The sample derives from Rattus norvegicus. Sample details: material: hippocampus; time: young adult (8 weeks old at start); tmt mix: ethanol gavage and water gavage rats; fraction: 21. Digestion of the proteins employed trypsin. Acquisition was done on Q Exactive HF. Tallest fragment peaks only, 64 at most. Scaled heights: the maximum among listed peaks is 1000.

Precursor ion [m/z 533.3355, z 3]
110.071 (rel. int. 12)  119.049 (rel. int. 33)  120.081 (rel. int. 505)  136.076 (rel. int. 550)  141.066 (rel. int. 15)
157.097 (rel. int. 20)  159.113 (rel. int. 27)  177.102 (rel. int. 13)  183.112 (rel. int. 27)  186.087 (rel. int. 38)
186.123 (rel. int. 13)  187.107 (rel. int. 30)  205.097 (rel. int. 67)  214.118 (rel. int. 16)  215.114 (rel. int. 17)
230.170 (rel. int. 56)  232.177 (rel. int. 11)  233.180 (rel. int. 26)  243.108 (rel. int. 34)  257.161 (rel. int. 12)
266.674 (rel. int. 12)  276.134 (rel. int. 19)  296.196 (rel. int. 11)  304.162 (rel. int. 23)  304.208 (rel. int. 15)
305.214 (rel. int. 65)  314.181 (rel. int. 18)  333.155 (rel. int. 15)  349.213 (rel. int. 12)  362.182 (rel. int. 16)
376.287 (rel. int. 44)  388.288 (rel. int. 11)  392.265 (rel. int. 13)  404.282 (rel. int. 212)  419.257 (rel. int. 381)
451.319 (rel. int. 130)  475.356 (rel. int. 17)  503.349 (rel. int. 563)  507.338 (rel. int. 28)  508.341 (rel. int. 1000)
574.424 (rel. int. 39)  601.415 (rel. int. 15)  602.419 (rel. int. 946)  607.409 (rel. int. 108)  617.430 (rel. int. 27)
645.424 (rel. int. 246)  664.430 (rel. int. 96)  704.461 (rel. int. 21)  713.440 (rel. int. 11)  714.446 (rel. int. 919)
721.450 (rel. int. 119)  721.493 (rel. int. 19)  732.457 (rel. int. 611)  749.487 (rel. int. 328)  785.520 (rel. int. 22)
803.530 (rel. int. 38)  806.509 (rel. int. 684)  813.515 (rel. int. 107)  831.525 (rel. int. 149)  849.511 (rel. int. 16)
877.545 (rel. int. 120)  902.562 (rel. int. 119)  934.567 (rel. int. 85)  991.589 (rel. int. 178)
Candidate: (+304.21)-VVVFGAGGVGK(+304.21)
Probability: 99%
Monoisotopic mass: 1596.9849 Da
Intensity explained: 60%
Cleavages seen: 10 of 10
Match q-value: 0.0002
Order not fixed by the main ion series: none
Ion assignments: 451.319 (y(1)), 508.341 (y(2)), 607.409 (y(3)), 304.208 (y(3)^2), 664.430 (y(4)), 721.450 (y(5)), 849.511 (y(7)), 404.282 (b(1)), 503.349 (b(2)), 602.419 (b(3)), 749.487 (b(4)), 806.509 (b(5)), 877.545 (b(6)), 934.567 (b(7)), 991.589 (b(8)), 376.287 (a(1)), 475.356 (a(2)), 574.424 (a(3)), 721.493 (a(4)), 157.097 (int GV), 177.102 (int FG-CO), 186.087 (int GAG), 205.097 (int FG), 214.118 (int GGV), 243.108 (int GAGG), 276.134 (int FGA), 304.162 (int VFG), 333.155 (int FGAG), 120.081 (imm F), 305.214 (intact tag)